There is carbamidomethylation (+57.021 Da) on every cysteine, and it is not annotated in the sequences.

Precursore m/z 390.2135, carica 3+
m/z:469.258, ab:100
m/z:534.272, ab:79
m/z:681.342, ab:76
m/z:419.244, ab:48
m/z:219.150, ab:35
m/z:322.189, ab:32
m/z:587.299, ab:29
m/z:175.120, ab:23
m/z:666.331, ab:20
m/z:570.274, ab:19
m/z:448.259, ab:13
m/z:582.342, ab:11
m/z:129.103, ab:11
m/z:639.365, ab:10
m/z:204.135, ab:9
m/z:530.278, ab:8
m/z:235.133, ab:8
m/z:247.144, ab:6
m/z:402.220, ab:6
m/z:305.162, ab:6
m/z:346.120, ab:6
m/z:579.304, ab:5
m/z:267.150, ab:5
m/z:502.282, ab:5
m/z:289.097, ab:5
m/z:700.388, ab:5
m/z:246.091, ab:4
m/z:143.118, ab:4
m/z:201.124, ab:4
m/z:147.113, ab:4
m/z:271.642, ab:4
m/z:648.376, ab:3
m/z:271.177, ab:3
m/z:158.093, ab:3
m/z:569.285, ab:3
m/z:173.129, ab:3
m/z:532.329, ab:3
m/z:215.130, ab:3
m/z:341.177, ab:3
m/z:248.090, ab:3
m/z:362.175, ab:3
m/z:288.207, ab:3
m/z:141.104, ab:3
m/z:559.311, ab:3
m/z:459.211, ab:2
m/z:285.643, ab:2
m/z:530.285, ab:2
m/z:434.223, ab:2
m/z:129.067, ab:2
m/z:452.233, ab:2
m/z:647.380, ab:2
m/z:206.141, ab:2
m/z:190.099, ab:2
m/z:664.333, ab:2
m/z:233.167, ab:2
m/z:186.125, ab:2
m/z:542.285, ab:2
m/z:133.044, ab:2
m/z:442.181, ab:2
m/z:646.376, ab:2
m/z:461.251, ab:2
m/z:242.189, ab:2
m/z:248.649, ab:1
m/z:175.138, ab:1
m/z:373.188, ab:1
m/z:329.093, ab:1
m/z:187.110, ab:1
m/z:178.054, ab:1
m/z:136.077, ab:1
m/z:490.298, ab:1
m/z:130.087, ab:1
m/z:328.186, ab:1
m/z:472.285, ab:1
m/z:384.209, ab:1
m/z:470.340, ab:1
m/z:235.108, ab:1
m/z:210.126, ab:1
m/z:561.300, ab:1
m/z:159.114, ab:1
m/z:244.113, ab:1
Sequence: KLCQGLFFR
Confidence: confident
PTMs: only the fixed ones | Error: -3.1 ppm | Intensity explained: 41% | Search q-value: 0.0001 | Protein match: Hypoxia up-regulated protein 1 (HYOU1, Q9Y4L1)
Peak identities:
- 133.044: immonium C(cam)
- 158.093: y(1)-NH3
- 175.120: y(1)
- 235.133: y(3)^2+
- 242.189: b(2)
- 285.643: b(5)-NH3^2+
- 305.162: y(2)-NH3
- 322.189: y(2)
- 346.120: internal-CQG
- 402.220: b(3)
- 452.233: y(3)-NH3
- 469.258: y(3)
- 502.282: a(4)
- 530.278: b(4)
- 569.285: b(5)-H2O
- 570.274: b(5)-NH3
- 582.342: y(4)
- 587.299: b(5)
- 639.365: y(5)
- 700.388: b(6)

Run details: Organism of origin: Homo sapiens. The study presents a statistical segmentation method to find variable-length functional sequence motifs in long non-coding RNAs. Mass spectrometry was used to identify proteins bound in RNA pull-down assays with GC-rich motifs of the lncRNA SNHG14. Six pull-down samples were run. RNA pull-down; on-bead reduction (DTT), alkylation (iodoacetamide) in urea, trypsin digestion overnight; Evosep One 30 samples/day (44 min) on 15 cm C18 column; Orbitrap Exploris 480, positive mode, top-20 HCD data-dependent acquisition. Enzyme: trypsin. Data were collected on Orbitrap Exploris 480. Peaks come from MaxQuant's processed lists, in which most multiply charged fragments are given as 1+.